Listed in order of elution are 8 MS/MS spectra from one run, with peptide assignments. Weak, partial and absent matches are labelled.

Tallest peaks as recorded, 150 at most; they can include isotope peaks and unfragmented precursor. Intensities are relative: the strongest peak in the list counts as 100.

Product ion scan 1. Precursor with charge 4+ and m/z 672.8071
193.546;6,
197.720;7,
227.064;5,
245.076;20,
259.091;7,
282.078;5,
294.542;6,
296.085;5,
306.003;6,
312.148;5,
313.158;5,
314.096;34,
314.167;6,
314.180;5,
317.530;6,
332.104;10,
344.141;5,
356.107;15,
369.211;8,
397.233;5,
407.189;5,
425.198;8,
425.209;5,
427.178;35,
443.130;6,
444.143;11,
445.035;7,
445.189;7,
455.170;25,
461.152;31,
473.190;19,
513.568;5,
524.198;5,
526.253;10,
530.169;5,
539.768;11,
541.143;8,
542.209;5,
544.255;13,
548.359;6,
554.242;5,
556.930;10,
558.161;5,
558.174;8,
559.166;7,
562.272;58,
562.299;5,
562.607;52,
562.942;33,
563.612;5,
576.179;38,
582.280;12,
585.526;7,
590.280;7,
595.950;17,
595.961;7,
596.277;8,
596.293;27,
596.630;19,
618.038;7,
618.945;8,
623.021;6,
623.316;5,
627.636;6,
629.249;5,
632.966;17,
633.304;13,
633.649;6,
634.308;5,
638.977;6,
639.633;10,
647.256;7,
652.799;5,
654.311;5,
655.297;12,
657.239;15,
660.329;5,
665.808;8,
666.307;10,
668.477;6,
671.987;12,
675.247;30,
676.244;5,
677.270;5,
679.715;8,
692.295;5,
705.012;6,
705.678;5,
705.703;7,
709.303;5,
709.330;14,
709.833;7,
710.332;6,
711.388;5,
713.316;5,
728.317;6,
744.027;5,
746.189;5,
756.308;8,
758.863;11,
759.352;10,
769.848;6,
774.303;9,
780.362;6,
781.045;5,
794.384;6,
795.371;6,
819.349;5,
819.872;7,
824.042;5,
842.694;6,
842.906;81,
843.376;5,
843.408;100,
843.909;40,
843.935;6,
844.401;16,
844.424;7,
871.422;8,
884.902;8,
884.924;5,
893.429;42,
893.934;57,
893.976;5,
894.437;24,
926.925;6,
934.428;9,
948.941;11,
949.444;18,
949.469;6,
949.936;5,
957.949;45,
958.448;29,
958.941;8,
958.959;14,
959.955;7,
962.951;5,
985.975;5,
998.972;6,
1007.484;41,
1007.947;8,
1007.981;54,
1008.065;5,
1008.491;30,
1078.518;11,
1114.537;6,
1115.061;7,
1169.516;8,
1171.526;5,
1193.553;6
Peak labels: 245.076 = internal-ED; 259.091 = internal-EE; 314.096 = b_3-H2O; 332.104 = b_3; 369.211 = internal-TPAV; 461.152 = b_4; 473.190 = internal-EEDV; 539.768 = y_8^2; 558.161 = b_5-H2O; 562.272 = y_14^3; 562.607 = y_14^3 M+1; 562.942 = y_14^3 M+2; 576.179 = b_5; 595.950 = y_15^3; 638.977 = y_16^3; 647.256 = a_6; 657.239 = b_6-H2O; 665.808 = y_10^2; 666.307 = y_10^2 M+1; 675.247 = b_6; 676.244 = b_6 M+1; 705.012 = y_18^3; 709.330 = y_11^2; 709.833 = y_11^2 M+1; 710.332 = y_11^2 M+2; 711.388 = y_5; 756.308 = b_7-H2O; 758.863 = y_12^2; 774.303 = b_7; 794.384 = y_13^2; 842.906 = y_14^2; 843.408 = y_14^2 M+1; 843.909 = y_14^2 M+2; 884.902 = y_15-NH3^2; 893.429 = y_15^2; 893.934 = y_15^2 M+1; 894.437 = y_15^2 M+2; 948.941 = y_16-H2O^2; 949.444 = y_16-NH3^2; 949.469 = y_7; 957.949 = y_16^2; 958.448 = y_16^2 M+1; 958.959 = y_16^2 M+2; 998.972 = y_17-NH3^2; 1007.484 = y_17^2; 1007.981 = y_17^2 M+1; 1008.491 = y_17^2 M+2; 1078.518 = y_8; 1114.537 = y_19^2; 1193.553 = y_9
Ranked matches:
  DSEEDVVETPAVSHDEHTH[Carbamidomethyl]QEIK, 35%
  DSEEDVVETPAVSHDEH[Carbamidomethyl]THQEIK, 30%
  DSEEDVVETPAVSHDEHTHQE[Carbamidomethyl]IK, 5%

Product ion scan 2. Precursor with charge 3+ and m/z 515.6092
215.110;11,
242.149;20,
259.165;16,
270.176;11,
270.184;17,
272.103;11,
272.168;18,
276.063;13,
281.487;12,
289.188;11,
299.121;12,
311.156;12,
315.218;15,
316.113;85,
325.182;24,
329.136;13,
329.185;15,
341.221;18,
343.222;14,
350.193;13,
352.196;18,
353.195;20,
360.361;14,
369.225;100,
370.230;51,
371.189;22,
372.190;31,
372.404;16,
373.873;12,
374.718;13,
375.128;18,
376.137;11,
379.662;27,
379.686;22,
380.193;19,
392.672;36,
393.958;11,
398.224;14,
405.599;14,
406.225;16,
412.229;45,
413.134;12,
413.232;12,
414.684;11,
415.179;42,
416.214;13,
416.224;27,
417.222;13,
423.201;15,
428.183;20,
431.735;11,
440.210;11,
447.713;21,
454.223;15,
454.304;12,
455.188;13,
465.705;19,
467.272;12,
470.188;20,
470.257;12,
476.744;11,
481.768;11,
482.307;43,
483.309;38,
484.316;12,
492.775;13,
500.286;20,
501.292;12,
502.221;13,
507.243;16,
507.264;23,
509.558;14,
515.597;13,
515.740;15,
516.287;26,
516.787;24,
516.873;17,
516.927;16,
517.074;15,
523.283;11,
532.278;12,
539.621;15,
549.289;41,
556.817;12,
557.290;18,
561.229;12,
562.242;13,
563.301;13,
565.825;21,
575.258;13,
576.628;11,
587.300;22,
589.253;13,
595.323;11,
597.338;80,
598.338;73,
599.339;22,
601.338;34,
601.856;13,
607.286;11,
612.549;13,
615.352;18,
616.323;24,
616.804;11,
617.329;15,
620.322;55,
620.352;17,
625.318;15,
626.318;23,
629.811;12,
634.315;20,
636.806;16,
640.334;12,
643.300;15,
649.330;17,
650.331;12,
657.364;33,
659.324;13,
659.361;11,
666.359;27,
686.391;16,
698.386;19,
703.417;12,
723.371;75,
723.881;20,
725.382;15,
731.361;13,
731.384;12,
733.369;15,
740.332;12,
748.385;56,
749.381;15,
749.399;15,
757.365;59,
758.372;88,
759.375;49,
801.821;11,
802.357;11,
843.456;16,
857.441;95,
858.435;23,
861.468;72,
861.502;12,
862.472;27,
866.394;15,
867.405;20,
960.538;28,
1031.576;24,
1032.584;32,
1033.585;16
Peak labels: 242.149 = internal-AVA; 270.184 = internal-VAV; 316.113 = internal-DEA; 412.229 = y_3; 413.232 = y_3 M+1; 415.179 = b_4; 549.289 = y_4; 565.825 = y_10^2; 601.338 = y_11^2; 620.322 = y_5; 723.371 = y_13^2; 731.361 = y_6-NH3; 748.385 = y_6; 861.468 = y_7; 862.472 = y_7 M+1; 960.538 = y_8; 1031.576 = y_9
Ranked matches:
  VDEAVAVLQAHH[Carbamidomethyl]AK, 70%

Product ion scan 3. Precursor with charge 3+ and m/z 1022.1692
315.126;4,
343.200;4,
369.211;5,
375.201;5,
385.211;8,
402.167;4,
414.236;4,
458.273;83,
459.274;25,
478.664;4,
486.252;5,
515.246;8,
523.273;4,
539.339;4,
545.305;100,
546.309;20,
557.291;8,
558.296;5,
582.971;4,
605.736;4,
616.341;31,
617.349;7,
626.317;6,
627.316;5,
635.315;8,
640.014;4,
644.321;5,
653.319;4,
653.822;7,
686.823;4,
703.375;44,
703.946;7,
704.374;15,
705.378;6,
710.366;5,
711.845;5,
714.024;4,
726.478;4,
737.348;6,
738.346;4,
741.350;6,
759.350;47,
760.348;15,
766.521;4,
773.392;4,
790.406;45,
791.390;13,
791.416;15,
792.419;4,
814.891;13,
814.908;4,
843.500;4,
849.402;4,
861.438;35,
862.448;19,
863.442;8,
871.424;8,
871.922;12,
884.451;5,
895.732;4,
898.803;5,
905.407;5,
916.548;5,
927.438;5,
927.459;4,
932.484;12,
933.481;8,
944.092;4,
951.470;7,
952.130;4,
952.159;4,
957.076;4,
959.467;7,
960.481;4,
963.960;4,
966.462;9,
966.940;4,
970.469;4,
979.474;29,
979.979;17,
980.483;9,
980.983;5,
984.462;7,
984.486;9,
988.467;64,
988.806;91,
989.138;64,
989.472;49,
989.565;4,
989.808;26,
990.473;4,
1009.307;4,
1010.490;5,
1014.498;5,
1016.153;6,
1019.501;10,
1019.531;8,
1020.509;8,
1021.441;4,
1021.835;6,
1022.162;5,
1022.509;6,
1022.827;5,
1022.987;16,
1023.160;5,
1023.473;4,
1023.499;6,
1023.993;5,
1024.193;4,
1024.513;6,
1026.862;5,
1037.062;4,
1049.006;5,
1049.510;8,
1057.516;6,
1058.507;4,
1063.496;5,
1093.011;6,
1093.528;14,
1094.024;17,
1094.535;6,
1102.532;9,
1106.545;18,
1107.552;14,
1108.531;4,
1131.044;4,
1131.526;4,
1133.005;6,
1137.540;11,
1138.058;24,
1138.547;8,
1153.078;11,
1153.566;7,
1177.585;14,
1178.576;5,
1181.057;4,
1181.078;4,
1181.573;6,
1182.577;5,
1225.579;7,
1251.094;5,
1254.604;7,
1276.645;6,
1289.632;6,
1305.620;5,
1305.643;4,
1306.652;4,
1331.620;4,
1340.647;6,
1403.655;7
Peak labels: 343.200 = internal-TLQ; 369.211 = internal-PVTA; 385.211 = b_4; 414.236 = internal-ATLQ; 458.273 = y_4; 459.274 = y_4 M+1; 486.252 = b_5; 545.305 = y_5; 546.309 = y_5 M+1; 557.291 = b_6; 558.296 = b_6 M+1; 616.341 = y_6; 617.349 = y_6 M+1; 626.317 = b_7-H2O; 627.316 = b_7-H2O M+1; 644.321 = b_7; 653.319 = y_14^2; 653.822 = y_14^2 M+1; 703.375 = y_7; 704.374 = y_7 M+1; 705.378 = y_7 M+2; 741.350 = b_8-H2O; 759.350 = b_8; 760.348 = b_8 M+1; 773.392 = y_8-NH3; 790.406 = y_8; 791.416 = y_8 M+1; 792.419 = y_8 M+2; 861.438 = y_9; 862.448 = y_9 M+1; 927.438 = b_10; 932.484 = y_10; 933.481 = y_10 M+1; 966.462 = b_11-H2O; 984.462 = b_11; 1016.153 = precursor-NH3^3; 1019.501 = y_11; 1020.509 = y_11 M+1; 1021.835 = precursor^3; 1022.162 = precursor^3 M+1; 1063.496 = b_12-H2O; 1106.545 = y_12; 1107.552 = y_12 M+1; 1153.078 = y_25^2; 1177.585 = y_13; 1289.632 = y_28^2; 1305.643 = y_14; 1306.652 = y_14 M+1; 1331.620 = b_14
Ranked matches:
  TSPVTASDPAGPSYAAATLQASSAASSASPVSR at M+1, 90%
Backbone bonds with an ion: 19 of 32
Protein match: DNA repair protein XRCC1 (XRCC1, P18887)

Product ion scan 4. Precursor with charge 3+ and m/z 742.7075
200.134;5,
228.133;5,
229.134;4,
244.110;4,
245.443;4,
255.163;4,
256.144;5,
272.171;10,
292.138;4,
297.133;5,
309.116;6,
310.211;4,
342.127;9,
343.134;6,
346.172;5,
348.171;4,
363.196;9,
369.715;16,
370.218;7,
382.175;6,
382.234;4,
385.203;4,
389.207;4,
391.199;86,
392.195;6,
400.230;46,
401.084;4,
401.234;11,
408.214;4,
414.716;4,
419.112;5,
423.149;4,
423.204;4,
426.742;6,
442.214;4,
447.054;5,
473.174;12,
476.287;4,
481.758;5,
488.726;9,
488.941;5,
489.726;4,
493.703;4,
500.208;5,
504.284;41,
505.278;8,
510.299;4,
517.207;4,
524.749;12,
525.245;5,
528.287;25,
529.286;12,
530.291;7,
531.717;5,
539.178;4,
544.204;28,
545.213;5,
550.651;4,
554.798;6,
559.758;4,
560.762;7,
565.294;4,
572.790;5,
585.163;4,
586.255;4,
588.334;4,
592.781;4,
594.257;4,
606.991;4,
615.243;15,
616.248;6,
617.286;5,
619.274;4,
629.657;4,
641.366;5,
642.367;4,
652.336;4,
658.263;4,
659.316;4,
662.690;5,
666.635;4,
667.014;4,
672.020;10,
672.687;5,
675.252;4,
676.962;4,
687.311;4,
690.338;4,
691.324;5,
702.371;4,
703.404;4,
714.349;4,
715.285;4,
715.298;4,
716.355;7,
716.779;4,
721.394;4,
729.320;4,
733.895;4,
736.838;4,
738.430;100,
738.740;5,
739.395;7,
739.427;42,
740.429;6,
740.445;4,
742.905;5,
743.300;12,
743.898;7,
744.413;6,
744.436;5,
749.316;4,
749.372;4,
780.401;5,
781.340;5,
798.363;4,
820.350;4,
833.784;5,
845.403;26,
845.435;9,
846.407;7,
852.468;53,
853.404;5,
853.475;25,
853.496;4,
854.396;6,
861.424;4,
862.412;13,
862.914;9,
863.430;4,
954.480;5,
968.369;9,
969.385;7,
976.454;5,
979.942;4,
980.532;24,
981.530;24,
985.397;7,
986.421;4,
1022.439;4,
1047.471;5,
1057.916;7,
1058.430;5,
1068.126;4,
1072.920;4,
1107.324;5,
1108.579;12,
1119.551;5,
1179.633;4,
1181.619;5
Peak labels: 228.133 = b_2; 272.171 = y_2; 342.127 = internal-PDE; 363.196 = a_3; 369.715 = y_6^2; 370.218 = y_6^2 M+1; 391.199 = b_3; 400.230 = y_3; 401.234 = y_3 M+1; 426.742 = y_7^2; 476.287 = a_4; 504.284 = b_4; 528.287 = y_4; 529.286 = y_4 M+1; 530.291 = y_4 M+2; 544.204 = internal-PDEMA; 554.798 = y_9^2; 615.243 = internal-PDEMAA; 616.248 = internal-PDEMAA M+1; 641.366 = y_5; 642.367 = y_5 M+1; 716.355 = b_6; 721.394 = y_6-NH3; 738.430 = y_6; 739.427 = y_6 M+1; 740.429 = y_6 M+2; 845.403 = b_7; 846.407 = b_7 M+1; 852.468 = y_7; 853.404 = y_15-NH3^2; 853.475 = y_7 M+1; 976.454 = b_8; 980.532 = y_8; 981.530 = y_8 M+1; 1047.471 = b_9; 1108.579 = y_9; 1179.633 = y_10
Ranked matches:
  [Carbamidomethyl]-VAYIPDEMAAQQNPLQQPR, 75%

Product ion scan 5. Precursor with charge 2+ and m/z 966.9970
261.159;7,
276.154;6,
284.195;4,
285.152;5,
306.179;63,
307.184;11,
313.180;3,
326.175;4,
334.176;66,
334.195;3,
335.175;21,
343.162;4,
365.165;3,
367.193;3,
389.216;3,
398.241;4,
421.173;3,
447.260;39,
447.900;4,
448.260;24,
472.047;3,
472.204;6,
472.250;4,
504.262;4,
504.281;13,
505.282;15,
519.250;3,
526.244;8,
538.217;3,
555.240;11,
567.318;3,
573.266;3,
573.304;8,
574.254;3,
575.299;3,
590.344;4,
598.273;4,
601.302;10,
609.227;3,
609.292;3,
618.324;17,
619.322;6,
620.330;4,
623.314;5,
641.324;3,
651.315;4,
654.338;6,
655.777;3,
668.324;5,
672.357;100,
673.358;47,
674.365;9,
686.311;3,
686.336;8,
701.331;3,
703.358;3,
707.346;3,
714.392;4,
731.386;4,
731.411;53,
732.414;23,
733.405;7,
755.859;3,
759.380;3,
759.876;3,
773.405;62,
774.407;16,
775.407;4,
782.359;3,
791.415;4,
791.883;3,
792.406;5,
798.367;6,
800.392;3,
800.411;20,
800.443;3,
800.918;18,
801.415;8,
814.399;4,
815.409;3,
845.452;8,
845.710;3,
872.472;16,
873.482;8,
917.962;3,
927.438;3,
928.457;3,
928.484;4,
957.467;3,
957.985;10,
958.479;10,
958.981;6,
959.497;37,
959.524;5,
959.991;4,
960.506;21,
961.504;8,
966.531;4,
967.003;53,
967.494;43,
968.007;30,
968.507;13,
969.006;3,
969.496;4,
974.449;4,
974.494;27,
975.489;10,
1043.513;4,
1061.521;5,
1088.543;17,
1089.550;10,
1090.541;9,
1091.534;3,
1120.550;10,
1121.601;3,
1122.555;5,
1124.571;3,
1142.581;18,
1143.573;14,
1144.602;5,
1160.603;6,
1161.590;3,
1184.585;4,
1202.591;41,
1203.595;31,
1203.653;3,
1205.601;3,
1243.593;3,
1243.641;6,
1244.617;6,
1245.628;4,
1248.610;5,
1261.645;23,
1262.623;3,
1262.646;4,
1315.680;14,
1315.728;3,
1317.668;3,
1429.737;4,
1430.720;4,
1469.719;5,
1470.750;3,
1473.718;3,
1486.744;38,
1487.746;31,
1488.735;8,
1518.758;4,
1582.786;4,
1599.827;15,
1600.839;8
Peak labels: 276.154 = y_2; 306.179 = a_2; 307.184 = a_2 M+1; 334.176 = b_2; 335.175 = b_2 M+1; 398.241 = internal-IGNL; 447.260 = b_3; 448.260 = b_3 M+1; 504.262 = y_4; 504.281 = b_4; 575.299 = y_5; 601.302 = b_5-NH3; 618.324 = b_5; 619.322 = b_5 M+1; 620.330 = b_5 M+2; 654.338 = y_6-H2O; 672.357 = y_6; 673.358 = y_6 M+1; 674.365 = y_6 M+2; 714.392 = b_6-NH3; 731.411 = b_6; 732.414 = b_6 M+1; 773.405 = y_7; 774.407 = y_7 M+1; 775.407 = y_7 M+2; 791.415 = y_15-H2O^2; 800.411 = y_15^2; 800.918 = y_15^2 M+1; 801.415 = y_15^2 M+2; 845.452 = b_7; 872.472 = y_8; 873.482 = y_8 M+1; 957.467 = b_8-NH3; 957.985 = precursor-H2O^2; 958.479 = precursor-H2O^2 M+1; 958.981 = precursor-H2O^2 M+2; 959.497 = y_9; 960.506 = y_9 M+1; 961.504 = y_9 M+2; 967.003 = precursor^2; 974.494 = b_8; 975.489 = b_8 M+1; 1043.513 = b_9-H2O; 1061.521 = b_9; 1088.543 = y_10; 1089.550 = y_10 M+1; 1142.581 = b_10-H2O; 1160.603 = b_10; 1184.585 = y_11-H2O; 1202.591 = y_11; 1203.595 = y_11 M+1; 1243.641 = b_11-H2O; 1244.617 = b_11-NH3; 1245.628 = b_11-NH3 M+1; 1261.645 = b_11; 1262.646 = b_11 M+1; 1315.680 = y_12; 1429.737 = b_13; 1469.719 = y_14-NH3; 1486.744 = y_14; 1487.746 = y_14 M+1; 1582.786 = y_15-NH3; 1599.827 = y_15; 1600.839 = y_15 M+1
Ranked matches:
  [Carbamidomethyl]-LYIGNLNESVTPADLEK, 65%

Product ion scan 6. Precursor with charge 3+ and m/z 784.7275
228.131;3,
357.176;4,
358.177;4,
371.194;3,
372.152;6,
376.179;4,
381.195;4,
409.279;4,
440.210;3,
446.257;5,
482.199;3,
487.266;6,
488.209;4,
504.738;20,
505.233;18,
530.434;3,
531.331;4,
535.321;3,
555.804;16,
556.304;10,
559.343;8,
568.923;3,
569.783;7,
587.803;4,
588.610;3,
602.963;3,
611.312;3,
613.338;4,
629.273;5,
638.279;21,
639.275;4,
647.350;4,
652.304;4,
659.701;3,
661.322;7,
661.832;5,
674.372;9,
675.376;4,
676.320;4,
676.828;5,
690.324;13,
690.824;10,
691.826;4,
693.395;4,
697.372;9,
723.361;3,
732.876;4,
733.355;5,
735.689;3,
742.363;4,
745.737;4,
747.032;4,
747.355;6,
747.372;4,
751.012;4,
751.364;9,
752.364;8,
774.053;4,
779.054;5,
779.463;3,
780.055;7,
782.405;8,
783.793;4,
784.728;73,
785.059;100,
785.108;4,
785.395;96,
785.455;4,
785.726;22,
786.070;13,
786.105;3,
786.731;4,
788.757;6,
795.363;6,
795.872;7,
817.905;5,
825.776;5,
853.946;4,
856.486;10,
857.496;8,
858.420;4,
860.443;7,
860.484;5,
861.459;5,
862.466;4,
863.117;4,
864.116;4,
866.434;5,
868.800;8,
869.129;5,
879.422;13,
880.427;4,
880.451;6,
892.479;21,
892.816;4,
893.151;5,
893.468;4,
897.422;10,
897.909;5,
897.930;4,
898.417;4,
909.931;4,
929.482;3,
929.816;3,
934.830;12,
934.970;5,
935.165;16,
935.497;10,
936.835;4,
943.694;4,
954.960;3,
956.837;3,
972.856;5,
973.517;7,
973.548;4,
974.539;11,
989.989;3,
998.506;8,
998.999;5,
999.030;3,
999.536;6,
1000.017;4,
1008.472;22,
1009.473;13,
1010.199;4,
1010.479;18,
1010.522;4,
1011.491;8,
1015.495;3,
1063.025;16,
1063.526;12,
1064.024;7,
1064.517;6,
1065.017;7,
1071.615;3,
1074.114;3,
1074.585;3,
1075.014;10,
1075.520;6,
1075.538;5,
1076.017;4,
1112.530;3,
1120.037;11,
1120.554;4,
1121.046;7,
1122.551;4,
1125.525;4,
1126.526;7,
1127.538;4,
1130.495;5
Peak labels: 228.131 = b_2; 357.176 = b_3; 372.152 = internal-NEQ; 446.257 = y_4; 482.199 = internal-EH[Carbamidomethyl]AS; 487.266 = y_8^2; 555.804 = y_9^2; 556.304 = y_9^2 M+1; 559.343 = y_5; 647.350 = y_11-NH3^2; 674.372 = y_6; 675.376 = y_6 M+1; 690.324 = b_11^2; 690.824 = b_11^2 M+1; 747.032 = y_18^3; 747.372 = y_18^3 M+1; 779.054 = precursor-NH3^3; 784.728 = precursor^3; 785.059 = precursor^3 M+1; 785.395 = precursor^3 M+2; 785.726 = precursor^3 M+3; 860.443 = y_7; 897.422 = b_14^2; 897.930 = b_14^2 M+1; 973.548 = y_8; 989.989 = y_16-NH3^2; 998.506 = y_16^2; 998.999 = y_16^2 M+1; 1010.479 = b_16^2; 1063.025 = y_17^2; 1063.526 = y_17^2 M+1; 1064.024 = y_17^2 M+2; 1064.517 = y_17^2 M+3; 1075.014 = b_17^2; 1075.520 = b_17^2 M+1; 1076.017 = b_17^2 M+2; 1120.037 = y_18^2
Ranked matches:
  LNEQYEH[Carbamidomethyl]ASIHLWDLLEGK, 55%
  LNEQYE[Carbamidomethyl]HASIHLWDLLEGK, 10%
  LNEQYEHASIH[Carbamidomethyl]LWDLLEGK, 5%

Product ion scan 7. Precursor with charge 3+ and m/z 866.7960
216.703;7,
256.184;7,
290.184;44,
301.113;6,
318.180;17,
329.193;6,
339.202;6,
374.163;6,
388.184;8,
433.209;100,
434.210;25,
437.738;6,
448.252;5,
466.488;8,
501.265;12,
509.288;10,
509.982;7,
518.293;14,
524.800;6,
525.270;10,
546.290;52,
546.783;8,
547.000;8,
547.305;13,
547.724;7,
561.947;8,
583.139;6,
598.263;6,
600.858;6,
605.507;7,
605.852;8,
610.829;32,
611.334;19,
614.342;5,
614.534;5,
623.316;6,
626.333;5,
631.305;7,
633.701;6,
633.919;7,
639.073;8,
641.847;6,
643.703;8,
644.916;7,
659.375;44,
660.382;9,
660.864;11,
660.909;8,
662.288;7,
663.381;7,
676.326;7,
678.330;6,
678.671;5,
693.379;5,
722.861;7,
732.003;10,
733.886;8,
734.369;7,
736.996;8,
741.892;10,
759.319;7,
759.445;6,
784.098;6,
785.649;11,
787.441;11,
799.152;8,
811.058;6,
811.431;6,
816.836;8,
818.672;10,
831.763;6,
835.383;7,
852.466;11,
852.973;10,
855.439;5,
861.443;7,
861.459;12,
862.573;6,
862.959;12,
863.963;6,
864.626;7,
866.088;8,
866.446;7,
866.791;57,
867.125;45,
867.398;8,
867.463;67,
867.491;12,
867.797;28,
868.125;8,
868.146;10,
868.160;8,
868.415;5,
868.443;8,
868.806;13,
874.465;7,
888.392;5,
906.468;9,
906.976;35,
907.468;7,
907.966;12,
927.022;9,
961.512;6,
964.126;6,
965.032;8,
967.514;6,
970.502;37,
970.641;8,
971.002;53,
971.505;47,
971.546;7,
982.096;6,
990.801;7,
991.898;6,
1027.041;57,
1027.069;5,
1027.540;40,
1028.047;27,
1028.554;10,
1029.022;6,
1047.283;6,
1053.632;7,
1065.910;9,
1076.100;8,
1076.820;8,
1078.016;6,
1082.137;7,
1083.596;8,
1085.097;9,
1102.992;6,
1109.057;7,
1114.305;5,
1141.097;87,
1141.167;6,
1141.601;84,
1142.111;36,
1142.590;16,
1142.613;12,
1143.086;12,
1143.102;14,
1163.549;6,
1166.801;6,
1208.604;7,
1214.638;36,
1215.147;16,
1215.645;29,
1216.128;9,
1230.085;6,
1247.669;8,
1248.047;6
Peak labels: 290.184 = a_2; 318.180 = b_2; 433.209 = b_3; 434.210 = b_3 M+1; 518.293 = a_4; 546.290 = b_4; 610.829 = y_10^2; 611.334 = y_10^2 M+1; 659.375 = b_5; 660.382 = b_5 M+1; 741.892 = y_12^2; 787.441 = b_6; 852.466 = y_7; 862.959 = y_14^2; 866.791 = precursor^3; 867.125 = precursor^3 M+1; 867.463 = precursor^3 M+2; 867.797 = precursor^3 M+3; 874.465 = b_7; 906.468 = y_15^2; 970.502 = y_16^2; 971.002 = y_16^2 M+1; 971.505 = y_16^2 M+2; 1027.041 = y_17^2; 1027.540 = y_17^2 M+1; 1028.047 = y_17^2 M+2; 1028.554 = y_17^2 M+3; 1083.596 = y_18^2; 1141.097 = y_19^2; 1141.601 = y_19^2 M+1; 1142.111 = y_19^2 M+2; 1142.613 = y_19^2 M+3; 1214.638 = y_20^2; 1215.147 = y_20^2 M+1; 1215.645 = y_20^2 M+2
Ranked matches:
  [Carbamidomethyl]-LFDLIQSELYVRPDDVHVNIR, 85%
Backbone bonds with an ion: 10 of 20
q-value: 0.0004

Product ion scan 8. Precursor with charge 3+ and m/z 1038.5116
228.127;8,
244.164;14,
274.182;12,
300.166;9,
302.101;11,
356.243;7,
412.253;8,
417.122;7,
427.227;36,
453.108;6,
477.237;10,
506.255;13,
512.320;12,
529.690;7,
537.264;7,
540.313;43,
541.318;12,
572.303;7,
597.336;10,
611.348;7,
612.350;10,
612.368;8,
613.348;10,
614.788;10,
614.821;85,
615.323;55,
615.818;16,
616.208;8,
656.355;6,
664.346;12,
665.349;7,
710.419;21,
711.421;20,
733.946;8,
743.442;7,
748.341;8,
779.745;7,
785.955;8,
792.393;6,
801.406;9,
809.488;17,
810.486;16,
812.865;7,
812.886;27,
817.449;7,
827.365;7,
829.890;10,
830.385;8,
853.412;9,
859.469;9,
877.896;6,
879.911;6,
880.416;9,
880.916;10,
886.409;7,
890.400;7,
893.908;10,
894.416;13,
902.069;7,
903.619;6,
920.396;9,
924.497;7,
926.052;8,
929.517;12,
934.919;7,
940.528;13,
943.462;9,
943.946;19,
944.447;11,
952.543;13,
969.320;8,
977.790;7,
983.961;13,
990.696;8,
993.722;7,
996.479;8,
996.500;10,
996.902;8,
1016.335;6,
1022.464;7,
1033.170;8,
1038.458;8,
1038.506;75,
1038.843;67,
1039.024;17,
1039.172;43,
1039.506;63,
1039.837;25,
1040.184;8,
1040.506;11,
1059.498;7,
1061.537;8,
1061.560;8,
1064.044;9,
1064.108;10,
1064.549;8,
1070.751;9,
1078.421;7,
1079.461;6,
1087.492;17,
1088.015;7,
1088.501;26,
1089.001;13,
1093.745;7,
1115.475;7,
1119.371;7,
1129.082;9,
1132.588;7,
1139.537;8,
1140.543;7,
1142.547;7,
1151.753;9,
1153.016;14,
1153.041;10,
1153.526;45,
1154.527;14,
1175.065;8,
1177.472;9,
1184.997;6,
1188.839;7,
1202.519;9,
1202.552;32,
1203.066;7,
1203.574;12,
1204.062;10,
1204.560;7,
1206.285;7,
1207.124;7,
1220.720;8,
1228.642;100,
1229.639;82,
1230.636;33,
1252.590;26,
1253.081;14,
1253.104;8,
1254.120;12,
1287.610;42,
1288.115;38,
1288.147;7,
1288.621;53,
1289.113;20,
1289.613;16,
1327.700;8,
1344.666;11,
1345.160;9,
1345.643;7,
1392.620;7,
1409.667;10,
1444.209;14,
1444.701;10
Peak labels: none made
Ranked matches: unidentified

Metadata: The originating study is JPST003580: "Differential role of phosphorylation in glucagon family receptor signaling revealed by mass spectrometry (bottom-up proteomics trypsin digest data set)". The specimen is from Homo sapiens. The sample: strain: FreeStyle 293-F; material: cells; treatment: biotinylated GCGR antagonist; dose: 1 µM; time: 10 min. Proteins were proteolysed with trypsin.